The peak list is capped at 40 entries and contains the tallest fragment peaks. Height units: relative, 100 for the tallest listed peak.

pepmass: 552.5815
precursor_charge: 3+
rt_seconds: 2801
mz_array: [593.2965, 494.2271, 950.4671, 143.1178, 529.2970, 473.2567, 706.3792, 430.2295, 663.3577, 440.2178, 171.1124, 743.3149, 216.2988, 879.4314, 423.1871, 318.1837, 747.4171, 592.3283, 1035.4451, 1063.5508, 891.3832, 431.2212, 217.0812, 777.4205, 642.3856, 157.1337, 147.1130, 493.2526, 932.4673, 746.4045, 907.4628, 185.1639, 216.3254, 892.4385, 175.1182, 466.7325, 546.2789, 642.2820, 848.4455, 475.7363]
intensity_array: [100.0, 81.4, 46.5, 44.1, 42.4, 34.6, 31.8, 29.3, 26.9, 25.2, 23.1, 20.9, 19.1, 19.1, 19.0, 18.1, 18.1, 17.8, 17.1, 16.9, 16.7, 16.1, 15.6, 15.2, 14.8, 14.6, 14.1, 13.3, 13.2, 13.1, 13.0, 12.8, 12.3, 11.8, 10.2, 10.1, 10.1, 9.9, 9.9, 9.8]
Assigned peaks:
y_1+	147.1130
y_7+	891.3832
y_9+	1035.4451
y_11++	642.2820
y_13++	743.3149
b_2+	171.1124
a_2+	143.1178
Peptide candidates: {"AVSDTFGSGDWDDRK": "90%"}
Elemental formula: C70H102N20O27; Precursor mass error: +0.2 ppm; Explained intensity: 16%; Cleavages seen: 5 of 14; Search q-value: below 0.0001; Protein: PP1201 protein (TMBIM1, Q6QRN7); Protein positions: 76-90; Species: Bos taurus; Neutral mass: 1654.723 Da; Order taken from the database: A1-V2, S3-D4, T5-F6, G7-S8, G9-R14
Probably mixed in: GLGHQVATDALVAM[Oxidation]EK, 3+, precursor 552.62. Ions: y_3+ 423.1871, b_5+ 493.2526, y_4+ 494.2271, y_5+ 593.2965, b_7+ 663.3577, y_6+ 706.3792, y_7+ 777.4205, b_9+ 879.4314, y_8+ 892.4385, b_10+ 950.4671, b_11+ 1063.5508

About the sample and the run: Source species: Bos taurus. Conditions of this sample: material: testes parenchyma. Protease for the digest: trypsin. Peptides were fragmented with HCD and the spectra were recorded on Q Exactive.